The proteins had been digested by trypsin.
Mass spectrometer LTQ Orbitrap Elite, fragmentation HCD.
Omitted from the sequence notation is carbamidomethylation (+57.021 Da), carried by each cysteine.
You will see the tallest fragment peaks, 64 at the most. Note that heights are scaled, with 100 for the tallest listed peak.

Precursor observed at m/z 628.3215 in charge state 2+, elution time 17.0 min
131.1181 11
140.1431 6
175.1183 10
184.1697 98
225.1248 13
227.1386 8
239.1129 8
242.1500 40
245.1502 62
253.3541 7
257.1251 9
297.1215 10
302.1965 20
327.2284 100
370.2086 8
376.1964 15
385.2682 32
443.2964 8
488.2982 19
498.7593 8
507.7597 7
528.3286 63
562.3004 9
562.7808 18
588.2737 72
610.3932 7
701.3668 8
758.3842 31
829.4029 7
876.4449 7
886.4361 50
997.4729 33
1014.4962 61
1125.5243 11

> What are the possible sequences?
IQQGAGLPDSNR 99%

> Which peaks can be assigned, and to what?
y1 175.1183, b2-NH3 225.1248, b2 242.1500, internal QQ 257.1251, b3 370.2086, y3 376.1964, y10^2 507.7597, y11-H2O^2 562.7808, y5 588.2737, y6 701.3668, y7 758.3842, y8 829.4029, y9 886.4361, y10-NH3 997.4729, y10 1014.4962, y11-NH3 1125.5243